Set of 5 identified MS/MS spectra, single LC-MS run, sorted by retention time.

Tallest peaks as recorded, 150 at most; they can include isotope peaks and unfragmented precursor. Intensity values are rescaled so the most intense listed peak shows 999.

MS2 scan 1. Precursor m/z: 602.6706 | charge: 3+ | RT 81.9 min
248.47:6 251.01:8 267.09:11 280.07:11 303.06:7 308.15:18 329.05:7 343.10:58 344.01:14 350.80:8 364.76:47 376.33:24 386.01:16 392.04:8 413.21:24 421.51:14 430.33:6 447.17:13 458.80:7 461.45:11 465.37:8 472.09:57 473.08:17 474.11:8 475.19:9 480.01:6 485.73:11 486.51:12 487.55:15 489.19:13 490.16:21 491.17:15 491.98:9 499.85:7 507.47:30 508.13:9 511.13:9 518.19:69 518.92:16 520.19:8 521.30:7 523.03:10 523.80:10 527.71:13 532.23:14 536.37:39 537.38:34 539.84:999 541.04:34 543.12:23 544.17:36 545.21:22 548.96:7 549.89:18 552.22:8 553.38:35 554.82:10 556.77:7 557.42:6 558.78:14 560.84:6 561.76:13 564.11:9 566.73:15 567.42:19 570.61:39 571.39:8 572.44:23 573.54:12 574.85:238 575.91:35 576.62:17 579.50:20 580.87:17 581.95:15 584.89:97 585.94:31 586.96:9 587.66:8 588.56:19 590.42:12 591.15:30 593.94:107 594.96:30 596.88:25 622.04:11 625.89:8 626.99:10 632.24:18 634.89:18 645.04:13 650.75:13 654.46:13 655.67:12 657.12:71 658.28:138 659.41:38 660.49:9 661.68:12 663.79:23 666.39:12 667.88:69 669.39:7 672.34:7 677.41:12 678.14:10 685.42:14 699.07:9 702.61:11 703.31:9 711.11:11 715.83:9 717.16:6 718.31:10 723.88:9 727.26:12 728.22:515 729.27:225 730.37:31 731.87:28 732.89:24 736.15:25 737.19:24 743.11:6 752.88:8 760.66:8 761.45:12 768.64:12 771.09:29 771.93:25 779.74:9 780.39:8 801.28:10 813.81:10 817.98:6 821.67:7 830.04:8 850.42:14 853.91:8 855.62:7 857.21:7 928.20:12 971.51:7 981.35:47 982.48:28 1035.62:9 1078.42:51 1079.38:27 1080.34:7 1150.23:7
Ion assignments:
y3: 343.10
y4: 472.09
b8 2+: 518.19
y10 2+: 539.84
y5: 543.12
b3: 544.17
b9 2+: 574.85
b4: 657.12
y6 or y13-H2O 2+: 658.28
b5: 728.22
b5 isotope: 729.27
y14 2+: 731.87
y9: 981.35
y9 isotope: 982.48
y10: 1078.42
y10 isotope: 1079.38
Top hit: (+229.16)-NEALAPPLLDAEPAR
How sure: almost certain
Alternative assignments: n/a
Calculated mass: 1804.9886 Da
Error: +0.8 ppm
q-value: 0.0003
Taxon: Homo sapiens
Measured neutral mass: 1804.990 Da

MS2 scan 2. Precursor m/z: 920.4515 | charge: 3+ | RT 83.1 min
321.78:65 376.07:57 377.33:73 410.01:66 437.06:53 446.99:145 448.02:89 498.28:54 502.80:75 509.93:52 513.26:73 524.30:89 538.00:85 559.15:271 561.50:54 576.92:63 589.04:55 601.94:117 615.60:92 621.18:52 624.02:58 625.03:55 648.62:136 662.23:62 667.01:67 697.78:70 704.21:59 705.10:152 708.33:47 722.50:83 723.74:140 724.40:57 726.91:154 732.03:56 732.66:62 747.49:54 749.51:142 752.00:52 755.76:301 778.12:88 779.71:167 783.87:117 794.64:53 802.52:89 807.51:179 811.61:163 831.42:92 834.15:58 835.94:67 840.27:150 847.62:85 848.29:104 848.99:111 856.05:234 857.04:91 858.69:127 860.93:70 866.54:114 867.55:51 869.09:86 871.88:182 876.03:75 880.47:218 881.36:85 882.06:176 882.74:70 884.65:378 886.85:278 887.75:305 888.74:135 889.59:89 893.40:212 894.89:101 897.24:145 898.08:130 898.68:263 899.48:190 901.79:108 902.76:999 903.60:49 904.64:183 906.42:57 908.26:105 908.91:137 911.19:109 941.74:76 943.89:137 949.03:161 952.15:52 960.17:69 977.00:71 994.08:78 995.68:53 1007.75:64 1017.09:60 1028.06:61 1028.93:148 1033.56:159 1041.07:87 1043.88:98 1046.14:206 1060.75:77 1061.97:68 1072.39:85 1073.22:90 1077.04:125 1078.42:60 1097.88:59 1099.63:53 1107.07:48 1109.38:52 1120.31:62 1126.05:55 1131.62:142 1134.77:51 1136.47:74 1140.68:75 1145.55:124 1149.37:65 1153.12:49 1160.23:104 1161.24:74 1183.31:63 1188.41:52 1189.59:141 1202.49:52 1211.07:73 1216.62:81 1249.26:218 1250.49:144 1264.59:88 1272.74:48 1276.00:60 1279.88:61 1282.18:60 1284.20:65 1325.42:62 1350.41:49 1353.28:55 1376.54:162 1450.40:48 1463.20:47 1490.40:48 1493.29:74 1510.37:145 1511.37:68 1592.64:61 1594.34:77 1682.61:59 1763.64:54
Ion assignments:
y3: 437.06
b3: 559.15
b11 2+: 705.10
y6: 752.00
b12 2+: 755.76
y8: 994.08
b8: 1078.42
b9: 1149.37
y11: 1249.26
y12: 1350.41
b12: 1510.37
b12 isotope: 1511.37
Top hit: (+229.16)-EAEPPPVEAM(+15.99)LTPASQNDLSDFR
How sure: highly likely
Alternative assignments: n/a
Calculated mass: 2758.3323 Da
Error: +0.1 ppm
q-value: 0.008
Taxon: Homo sapiens
Measured neutral mass: 2758.333 Da

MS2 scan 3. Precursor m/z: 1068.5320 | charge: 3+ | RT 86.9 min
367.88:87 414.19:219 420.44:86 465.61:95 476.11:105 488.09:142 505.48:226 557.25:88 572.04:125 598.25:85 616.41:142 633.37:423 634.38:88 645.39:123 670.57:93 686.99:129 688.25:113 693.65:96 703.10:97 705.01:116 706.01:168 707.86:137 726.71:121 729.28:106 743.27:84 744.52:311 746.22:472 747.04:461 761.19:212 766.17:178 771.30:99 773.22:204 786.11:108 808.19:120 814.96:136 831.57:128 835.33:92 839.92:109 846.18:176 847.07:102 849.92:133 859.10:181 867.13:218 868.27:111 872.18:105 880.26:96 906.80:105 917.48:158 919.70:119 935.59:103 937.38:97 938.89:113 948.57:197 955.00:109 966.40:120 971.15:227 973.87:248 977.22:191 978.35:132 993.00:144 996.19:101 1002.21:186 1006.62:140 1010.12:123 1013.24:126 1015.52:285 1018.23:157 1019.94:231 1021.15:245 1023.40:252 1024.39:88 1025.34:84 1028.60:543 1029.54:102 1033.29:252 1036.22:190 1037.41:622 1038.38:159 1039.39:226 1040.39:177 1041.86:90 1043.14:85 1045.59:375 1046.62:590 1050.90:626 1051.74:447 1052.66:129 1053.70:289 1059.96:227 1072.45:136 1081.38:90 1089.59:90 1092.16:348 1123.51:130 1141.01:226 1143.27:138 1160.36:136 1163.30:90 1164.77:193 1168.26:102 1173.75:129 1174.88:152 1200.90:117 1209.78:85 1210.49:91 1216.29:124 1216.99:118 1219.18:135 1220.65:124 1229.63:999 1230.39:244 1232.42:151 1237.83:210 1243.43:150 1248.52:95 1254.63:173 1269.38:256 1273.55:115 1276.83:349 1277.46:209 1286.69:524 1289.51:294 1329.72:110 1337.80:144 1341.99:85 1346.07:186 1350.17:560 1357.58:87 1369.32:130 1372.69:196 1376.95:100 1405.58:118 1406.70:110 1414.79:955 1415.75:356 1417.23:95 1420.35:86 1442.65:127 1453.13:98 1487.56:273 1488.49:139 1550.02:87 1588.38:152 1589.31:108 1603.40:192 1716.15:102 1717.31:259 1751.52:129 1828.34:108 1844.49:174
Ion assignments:
b2: 414.19
b4-NH3: 598.25
y3: 633.37
y3 isotope: 634.38
b5: 729.28
b13 2+: 744.52
y4: 746.22
b9: 1072.45
y7: 1089.59
y17 2+: 1123.51
y8: 1160.36
b21 2+: 1229.63
b22-H2O 2+: 1276.83
y9: 1289.51
b23 2+: 1350.17
b24 2+: 1414.79
b13: 1487.56
b13 isotope: 1488.49
Top hit: (+229.16)-ALNSNAASNATNETYYEADDIIQEK(+229.16)
How sure: almost certain
Alternative assignments: n/a
Calculated mass: 3202.5672 Da
Error: +2.2 ppm
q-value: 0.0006
Taxon: Homo sapiens
Measured neutral mass: 3202.574 Da

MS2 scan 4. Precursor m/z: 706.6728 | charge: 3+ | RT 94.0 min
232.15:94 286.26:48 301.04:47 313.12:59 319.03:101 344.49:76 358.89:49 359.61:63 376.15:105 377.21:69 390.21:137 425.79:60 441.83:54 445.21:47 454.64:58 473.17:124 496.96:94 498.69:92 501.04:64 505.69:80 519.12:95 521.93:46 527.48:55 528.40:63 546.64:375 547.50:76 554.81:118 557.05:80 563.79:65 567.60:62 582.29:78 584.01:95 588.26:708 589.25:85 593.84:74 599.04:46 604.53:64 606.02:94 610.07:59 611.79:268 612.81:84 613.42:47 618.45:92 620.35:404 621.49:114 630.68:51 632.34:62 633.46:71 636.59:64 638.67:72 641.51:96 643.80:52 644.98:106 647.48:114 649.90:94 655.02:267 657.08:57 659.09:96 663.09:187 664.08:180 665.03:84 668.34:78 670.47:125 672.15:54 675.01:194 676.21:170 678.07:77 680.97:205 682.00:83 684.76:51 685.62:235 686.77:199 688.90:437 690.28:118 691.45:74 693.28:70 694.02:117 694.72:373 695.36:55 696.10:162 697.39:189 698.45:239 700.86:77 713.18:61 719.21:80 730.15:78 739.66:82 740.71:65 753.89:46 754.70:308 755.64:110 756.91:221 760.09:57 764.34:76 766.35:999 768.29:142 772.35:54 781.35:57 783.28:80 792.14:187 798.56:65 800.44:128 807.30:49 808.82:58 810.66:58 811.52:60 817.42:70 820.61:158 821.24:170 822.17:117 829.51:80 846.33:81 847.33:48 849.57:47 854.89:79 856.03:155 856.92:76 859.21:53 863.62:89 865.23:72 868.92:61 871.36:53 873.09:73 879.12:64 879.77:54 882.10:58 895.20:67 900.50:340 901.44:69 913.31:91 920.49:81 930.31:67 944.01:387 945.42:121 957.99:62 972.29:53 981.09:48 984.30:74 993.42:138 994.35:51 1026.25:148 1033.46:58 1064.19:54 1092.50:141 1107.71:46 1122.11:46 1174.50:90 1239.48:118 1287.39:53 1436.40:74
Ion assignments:
y2: 232.15
y3: 319.03
y4: 390.21
y5: 519.12
y6-H2O: 588.26
y6-H2O isotope: 589.25
b3: 618.45
b8 2+: 620.35
b9-H2O 2+: 655.02
b11 2+: 756.91
b12 2+: 800.44
b5: 846.33
b5 isotope: 847.33
b13-H2O 2+: 856.03
b14 2+: 900.50
b15 2+: 944.01
b6: 993.42
b6 isotope: 994.35
y10: 1026.25
b7: 1092.50
b8: 1239.48
Top hit: (+229.16)-VC(+57.02)EVEFVFSEGSEASGR
How sure: almost certain
Alternative assignments: n/a
Calculated mass: 2116.9938 Da
Error: +1.3 ppm
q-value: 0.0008
Taxon: Homo sapiens
Measured neutral mass: 2116.997 Da

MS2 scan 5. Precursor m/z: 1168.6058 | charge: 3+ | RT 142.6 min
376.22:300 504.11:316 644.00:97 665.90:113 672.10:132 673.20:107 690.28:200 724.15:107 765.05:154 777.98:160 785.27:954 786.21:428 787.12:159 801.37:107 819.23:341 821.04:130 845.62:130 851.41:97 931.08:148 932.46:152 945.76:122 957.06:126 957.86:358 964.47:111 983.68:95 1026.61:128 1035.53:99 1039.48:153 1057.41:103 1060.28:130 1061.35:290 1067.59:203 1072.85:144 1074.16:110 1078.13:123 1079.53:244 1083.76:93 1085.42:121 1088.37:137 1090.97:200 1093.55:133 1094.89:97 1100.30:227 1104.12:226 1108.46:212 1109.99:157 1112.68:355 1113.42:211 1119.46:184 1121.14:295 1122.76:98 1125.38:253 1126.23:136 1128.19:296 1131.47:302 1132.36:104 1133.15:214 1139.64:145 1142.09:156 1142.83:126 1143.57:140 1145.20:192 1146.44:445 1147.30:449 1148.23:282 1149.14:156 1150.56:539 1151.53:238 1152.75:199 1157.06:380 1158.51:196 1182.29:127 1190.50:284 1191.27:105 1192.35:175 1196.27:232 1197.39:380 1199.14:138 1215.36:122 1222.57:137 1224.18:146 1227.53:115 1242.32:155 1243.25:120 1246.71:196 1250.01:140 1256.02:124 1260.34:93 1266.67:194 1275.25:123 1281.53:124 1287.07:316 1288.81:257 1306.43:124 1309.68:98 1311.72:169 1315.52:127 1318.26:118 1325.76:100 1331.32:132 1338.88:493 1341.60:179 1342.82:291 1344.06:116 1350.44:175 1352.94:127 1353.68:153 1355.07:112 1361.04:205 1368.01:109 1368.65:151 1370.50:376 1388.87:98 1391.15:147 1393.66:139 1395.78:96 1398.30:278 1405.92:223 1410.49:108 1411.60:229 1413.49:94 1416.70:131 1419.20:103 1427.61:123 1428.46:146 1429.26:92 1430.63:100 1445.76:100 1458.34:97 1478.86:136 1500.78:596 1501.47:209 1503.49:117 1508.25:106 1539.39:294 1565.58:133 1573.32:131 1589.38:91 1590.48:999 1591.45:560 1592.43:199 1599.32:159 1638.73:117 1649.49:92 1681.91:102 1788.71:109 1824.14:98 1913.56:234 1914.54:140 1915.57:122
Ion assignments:
y1: 376.22
y2: 504.11
y4: 690.28
b5: 785.27
b5 isotope: 786.21
y5: 819.23
y6: 932.46
y15 2+ or b15 2+: 957.86
y7: 1061.35
y17 2+: 1067.59
y8: 1190.50
b21 2+: 1287.07
y21 2+: 1311.72
b10: 1370.50
b11-NH3: 1410.49
y23 2+: 1416.70
b11: 1427.61
b25 2+: 1500.78
y11: 1503.49
y12 or b12: 1590.48
Top hit: (+229.16)-NTNILPTEEEGYPLLSAEIEEIEDAQK(+229.16)
How sure: almost certain
Alternative assignments: n/a
Calculated mass: 3502.7972 Da
Error: -0.5 ppm
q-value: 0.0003
Taxon: Homo sapiens
Measured neutral mass: 3502.796 Da

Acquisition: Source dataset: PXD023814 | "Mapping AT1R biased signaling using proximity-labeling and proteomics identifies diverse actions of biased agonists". The biological source of the sample is Homo sapiens. Sample conditions: material: cells (streptavidin-enriched proximity-labeled proteins); genotype: doxycycline-inducible AT1R-APEX overexpression; extract: biotin-streptavidin enrichment; method: TMT multiplexed labeling, Orbitrap. The protease here was trypsin. These are CID spectra. Fragment masses are of low resolution, good to about 0.5 m/z.